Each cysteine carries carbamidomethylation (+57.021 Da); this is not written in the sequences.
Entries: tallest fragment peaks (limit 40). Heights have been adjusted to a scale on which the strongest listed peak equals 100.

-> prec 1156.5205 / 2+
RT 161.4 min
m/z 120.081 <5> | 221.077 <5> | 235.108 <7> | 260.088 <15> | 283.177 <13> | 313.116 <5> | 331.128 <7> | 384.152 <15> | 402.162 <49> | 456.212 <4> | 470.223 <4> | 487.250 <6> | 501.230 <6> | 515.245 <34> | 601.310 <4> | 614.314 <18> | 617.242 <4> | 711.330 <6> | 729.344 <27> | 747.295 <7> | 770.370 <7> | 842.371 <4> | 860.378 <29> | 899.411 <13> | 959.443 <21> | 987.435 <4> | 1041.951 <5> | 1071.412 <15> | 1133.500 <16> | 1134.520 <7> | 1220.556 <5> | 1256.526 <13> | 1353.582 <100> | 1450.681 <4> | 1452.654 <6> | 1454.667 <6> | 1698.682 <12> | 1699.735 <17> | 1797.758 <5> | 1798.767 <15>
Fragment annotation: 221.077 is y2+ +SD | 1071.412 is y9+ | 1256.526 is y11+ +GK | 1353.582 is y12+ +P | 1452.654 is y13+ +V | 1797.758 is y16+ +VDM | 899.411 is y16++ | 260.088 is b3+ +SGD | 331.128 is b4+ +A | 402.162 is b5+ +A | 515.245 is b6+ +I | 614.314 is b7+ +V | 729.344 is b8+ +D | 860.378 is b9+ +M | 959.443 is b10+ +V | 313.116 is b4-H2O+ | 384.152 is b5-H2O+ | 711.330 is b8-H2O+ | 842.371 is b9-H2O+ | 487.250 is a6+ | 235.108 is SF internal | 283.177 is PGK internal | 617.242 is PMCVE internal | 120.081 is immonium F
First choice: SGDAAIVDMVPGKPMCVESFSD
Certainty: 99%
Modified residues: only the fixed ones
Calculated monoisotopic mass: 2311.0171 Da
Explained intensity: 78%
Measured neutral mass: 2311.026 Da
Residues whose order the peaks leave open: S1-D3, G12-K13, P14-F20, S21-D22

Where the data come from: Organism(s): Homo sapiens. The sample: material: cell line. These are HCD spectra.